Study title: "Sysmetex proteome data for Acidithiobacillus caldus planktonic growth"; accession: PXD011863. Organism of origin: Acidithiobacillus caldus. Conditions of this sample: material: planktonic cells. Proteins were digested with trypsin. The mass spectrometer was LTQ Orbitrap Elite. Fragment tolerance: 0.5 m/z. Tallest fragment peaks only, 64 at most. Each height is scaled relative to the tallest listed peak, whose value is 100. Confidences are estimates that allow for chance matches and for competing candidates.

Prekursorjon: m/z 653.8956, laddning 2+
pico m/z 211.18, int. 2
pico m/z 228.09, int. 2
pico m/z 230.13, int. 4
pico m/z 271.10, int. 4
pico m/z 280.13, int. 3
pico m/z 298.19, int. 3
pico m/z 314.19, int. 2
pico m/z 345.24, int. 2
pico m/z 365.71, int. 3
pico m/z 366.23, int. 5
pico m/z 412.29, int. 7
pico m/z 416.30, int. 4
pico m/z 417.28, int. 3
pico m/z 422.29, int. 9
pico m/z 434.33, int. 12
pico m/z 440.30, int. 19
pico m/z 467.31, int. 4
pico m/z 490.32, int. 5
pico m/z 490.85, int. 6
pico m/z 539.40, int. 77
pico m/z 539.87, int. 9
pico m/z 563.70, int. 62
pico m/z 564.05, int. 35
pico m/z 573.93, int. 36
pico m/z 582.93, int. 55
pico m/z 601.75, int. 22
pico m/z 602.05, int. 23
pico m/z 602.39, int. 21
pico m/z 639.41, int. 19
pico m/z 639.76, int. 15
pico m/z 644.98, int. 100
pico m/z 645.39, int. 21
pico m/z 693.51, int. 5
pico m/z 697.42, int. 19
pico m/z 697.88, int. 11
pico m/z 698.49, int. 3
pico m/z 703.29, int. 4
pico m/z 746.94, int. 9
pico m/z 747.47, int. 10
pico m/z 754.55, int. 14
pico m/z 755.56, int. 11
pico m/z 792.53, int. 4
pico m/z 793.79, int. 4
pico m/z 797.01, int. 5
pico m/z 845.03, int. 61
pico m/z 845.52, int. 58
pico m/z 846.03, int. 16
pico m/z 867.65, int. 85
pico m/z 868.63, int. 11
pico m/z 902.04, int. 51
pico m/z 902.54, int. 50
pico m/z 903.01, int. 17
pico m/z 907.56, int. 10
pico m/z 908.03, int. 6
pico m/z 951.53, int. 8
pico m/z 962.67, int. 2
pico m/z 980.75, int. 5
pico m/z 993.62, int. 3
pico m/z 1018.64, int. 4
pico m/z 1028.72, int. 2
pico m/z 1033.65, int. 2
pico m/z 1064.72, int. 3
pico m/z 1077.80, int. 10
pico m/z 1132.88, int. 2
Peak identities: 644.98 precursor-H2O++, 867.65 y(9)+, 539.40 y(11)++, 582.93 y(12)++, 440.30 b(5)+, 434.33 y(9)++, 868.63 y(9)+ iso1, 1077.80 y(11)+, 422.29 b(5)-H2O+, 412.29 a(5)+, 490.85 y(10)++, 693.51 b(8)+, 980.75 y(10)+, 792.53 b(9)+, 416.30 y(4)+, 230.13 b(3)+, 1033.65 b(12)+, 345.24 y(3)+
Proposed sequence: AASPLPGVVVAAVR
Posterior probability: 0.99
Alternatives: none close
Modifications: none; Molecular formula: C59H103N17O16; Precursor mass error: -0.2 ppm; Intensity explained: 38%; Bond coverage: 9 of 13; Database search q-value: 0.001; Organism: Acidithiobacillus caldus